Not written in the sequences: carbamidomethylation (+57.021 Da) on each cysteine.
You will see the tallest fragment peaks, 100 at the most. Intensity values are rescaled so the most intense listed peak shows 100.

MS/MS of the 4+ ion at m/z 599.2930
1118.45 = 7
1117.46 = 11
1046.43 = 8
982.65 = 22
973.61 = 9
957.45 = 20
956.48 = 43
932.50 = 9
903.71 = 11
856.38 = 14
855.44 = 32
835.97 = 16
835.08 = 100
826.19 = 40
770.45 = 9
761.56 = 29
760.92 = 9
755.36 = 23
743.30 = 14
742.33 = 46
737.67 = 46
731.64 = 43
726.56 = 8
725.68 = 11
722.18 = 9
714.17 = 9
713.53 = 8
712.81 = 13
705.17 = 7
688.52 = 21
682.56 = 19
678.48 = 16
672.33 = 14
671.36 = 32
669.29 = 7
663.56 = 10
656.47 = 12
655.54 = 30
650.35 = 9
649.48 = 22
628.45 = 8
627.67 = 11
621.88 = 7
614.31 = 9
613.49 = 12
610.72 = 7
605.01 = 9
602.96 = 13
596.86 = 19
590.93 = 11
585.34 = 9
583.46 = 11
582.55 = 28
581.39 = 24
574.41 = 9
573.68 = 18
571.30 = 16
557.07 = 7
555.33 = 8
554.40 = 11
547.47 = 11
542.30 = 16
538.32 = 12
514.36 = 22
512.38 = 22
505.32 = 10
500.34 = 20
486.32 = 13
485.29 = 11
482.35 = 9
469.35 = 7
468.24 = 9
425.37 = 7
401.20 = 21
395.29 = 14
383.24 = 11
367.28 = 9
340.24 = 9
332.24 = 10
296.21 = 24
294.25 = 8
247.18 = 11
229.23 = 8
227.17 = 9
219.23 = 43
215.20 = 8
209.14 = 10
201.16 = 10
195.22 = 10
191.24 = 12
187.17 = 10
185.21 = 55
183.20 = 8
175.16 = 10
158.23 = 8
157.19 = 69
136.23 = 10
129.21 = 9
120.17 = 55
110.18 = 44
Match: IAFVTGHPEYDAHTLAGEYFR
Chance of being right: 0.99
Monoisotopic mass: 2393.1440 Da
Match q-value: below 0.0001
Measured neutral mass: 2393.143 Da
Residues whose order the peaks leave open: I1-A2, P8-A12, Y19-F20
Ions assigned:
175.16  y(1)
485.29  y(3)
614.31  y(4)
671.36  y(5)
742.33  y(6)
855.44  y(7)
956.48  y(8)
547.47  y(9)++
835.08  y(14)++
557.07  y(14)+++
903.71  y(15)++
621.88  y(16)+++
982.65  y(17)++
655.54  y(17)+++
737.67  y(19)+++
185.21  b(2)
332.24  b(3)
770.45  b(14)++
468.24  y(3)-NH3
571.30  b(6)-H2O
157.19  a(2) or y(1)-H2O
110.18  immonium H
120.17  immonium F
136.23  immonium Y
672.33  y(5) isotope
743.30  y(6) isotope
856.38  y(7) isotope
957.45  y(8) isotope

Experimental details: Sampled organism(s): Salmonella phage SPN3US. Conditions of this sample: material: cells; medium: M9CA medium with glucose. Digestion was done with trypsin. Tandem mass spectra were obtained on Orbitrap Fusion Lumos. Fragment tolerance: 0.5 m/z.